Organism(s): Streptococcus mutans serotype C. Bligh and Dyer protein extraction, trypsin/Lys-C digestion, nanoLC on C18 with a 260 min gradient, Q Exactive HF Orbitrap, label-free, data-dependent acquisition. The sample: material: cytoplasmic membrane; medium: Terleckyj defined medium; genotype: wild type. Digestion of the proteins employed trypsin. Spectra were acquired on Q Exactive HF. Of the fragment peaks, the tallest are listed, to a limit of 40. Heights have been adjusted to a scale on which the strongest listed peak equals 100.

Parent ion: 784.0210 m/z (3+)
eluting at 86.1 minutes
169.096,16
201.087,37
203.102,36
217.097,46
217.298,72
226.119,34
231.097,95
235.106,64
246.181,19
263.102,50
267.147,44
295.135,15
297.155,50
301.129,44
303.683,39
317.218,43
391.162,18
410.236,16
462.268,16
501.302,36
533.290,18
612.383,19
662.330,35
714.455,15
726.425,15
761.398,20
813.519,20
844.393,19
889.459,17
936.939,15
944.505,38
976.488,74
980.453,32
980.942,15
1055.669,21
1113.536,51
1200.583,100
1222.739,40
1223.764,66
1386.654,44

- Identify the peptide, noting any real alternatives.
  FDQSWNWWSHSQVETDAVK
Confidence: 99%
Other candidates: none found

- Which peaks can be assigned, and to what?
  246.181 is y2+, 317.218 is y3+, 533.290 is y5+, 267.147 is y5++, 662.330 is y6+, 761.398 is y7+, 889.459 is y8+, 976.488 is y9+, 1113.536 is y10+, 1200.583 is y11+, 1386.654 is y12+, 936.939 is y15++, 980.453 is y16++, 263.102 is b2+, 391.162 is b3+, 235.106 is a2+, 203.102 is int. ET-CO, 231.097 is int. ET, 301.129 is int. WN